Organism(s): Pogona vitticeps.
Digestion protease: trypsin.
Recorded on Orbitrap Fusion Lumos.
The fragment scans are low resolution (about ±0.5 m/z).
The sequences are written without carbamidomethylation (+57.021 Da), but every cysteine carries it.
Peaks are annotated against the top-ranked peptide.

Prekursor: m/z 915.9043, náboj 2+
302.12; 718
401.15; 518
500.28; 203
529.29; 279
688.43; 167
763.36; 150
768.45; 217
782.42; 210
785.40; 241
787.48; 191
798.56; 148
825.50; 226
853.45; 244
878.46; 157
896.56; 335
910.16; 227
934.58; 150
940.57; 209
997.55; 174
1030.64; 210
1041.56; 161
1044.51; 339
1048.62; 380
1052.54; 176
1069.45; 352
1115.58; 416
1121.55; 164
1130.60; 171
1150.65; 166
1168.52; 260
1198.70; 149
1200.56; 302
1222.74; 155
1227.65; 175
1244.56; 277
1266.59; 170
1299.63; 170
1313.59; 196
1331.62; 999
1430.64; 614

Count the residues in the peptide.
The peptide has 16 residues.

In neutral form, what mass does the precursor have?
Mass (neutral) 1829.794 Da, computed as (m/z − 1.00728) × 2.

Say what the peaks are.
y11 at 1331.62, b3 at 302.12, y12 at 1430.64, b4 at 401.15, y9 at 1115.58, y8 at 1044.51, y4 at 529.29, y10 at 1244.56, y6 at 785.40, y6-17 at 768.45, b5 at 500.28, y11-18 at 1313.59, b8 at 787.48, y10-17 at 1227.65, a7 at 688.43

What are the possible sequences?
1) DGEVVSEAMQQQHEML (99%)

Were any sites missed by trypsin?
Missed sites: 0.

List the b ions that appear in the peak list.
b3, b4, b5 and b8.